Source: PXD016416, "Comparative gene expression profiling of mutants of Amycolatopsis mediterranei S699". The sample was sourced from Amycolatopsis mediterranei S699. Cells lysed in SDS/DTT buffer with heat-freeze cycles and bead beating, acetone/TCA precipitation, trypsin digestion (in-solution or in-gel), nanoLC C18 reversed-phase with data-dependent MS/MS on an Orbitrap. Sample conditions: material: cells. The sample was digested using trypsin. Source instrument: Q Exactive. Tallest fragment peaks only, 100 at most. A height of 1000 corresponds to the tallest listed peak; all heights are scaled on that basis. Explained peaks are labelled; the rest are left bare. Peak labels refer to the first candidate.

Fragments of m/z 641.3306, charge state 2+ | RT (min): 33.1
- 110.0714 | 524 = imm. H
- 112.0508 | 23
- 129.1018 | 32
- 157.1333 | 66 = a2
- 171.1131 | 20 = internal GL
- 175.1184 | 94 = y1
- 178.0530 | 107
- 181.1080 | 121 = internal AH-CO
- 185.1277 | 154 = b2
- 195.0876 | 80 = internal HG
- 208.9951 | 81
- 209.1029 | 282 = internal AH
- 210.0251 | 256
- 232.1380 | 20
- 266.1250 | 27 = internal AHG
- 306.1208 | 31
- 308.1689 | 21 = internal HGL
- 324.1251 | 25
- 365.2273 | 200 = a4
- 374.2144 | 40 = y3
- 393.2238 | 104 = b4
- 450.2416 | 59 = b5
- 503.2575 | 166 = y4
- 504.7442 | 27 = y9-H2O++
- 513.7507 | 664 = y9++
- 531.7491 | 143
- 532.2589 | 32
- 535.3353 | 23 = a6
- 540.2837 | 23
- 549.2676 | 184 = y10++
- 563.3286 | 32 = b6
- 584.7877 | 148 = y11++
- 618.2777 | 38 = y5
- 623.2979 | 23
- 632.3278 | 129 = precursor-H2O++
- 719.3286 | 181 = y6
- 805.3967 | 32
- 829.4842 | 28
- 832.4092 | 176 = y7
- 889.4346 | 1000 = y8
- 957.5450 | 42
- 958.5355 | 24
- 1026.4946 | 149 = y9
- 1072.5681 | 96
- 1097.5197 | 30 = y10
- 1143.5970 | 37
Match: LAAHGLTDEQAR
ID confidence: 99%
Modifications: none
Explained intensity: 82%
From protein: DinB family protein (RAM_06150, A0A9R0NSA8)
Position in protein: 28-39